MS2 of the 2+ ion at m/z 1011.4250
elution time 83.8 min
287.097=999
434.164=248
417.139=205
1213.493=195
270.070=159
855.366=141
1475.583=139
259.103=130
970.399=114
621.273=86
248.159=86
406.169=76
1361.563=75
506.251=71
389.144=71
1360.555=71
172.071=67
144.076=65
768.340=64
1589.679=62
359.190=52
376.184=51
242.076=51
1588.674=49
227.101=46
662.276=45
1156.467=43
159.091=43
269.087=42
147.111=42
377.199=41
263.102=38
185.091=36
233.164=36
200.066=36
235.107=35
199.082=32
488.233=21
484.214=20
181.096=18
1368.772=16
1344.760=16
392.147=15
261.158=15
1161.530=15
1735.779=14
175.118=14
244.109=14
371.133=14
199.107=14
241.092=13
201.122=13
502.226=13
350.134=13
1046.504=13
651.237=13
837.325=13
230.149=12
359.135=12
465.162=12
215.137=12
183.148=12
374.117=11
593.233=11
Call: (+57.02)-NDFIDFGWDSFDEETK
Match probability: 75%
Close rivals: ND(+57.02)FIDFGWDSFDEETK - 10%
Observed mass: 2020.835 Da
Annotated peaks (best match): 144.08 -> a1, 147.11 -> y1, 159.09 -> imm. W, 172.07 -> b1, 230.15 -> y2-H2O, 233.16 -> FI-CO internal, 235.11 -> SF internal, 244.11 -> GW internal, 248.16 -> y2, 259.10 -> a2, 261.16 -> FI internal, 263.10 -> DF internal, 269.09 -> b2-H2O, 270.07 -> b2-NH3, 287.10 -> b2, 350.13 -> DSF internal, 359.14 -> GWD internal, 359.19 -> y3-H2O, 371.13 -> WDS-H2O internal, 374.12 -> DEE internal, 376.18 -> DFI internal, 377.20 -> y3, 389.14 -> WDS internal, 406.17 -> a3, 417.14 -> b3-NH3, 434.16 -> b3, 465.16 -> DSFD internal, 488.23 -> y4-H2O, 506.25 -> y4, 621.27 -> y5, 662.28 -> b5, 768.34 -> y6, 855.37 -> y7, 970.40 -> y8, 1156.47 -> y9, 1213.49 -> y10, 1360.56 -> y11, 1361.56 -> y11 M+1, 1475.58 -> y12, 1588.67 -> y13, 1589.68 -> y13 M+1

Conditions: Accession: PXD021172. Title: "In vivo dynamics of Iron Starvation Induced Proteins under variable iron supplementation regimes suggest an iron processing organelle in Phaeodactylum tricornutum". This one is from Phaeodactylum tricornutum. For digestion, trypsin was used. Instrument used: Q Exactive Plus.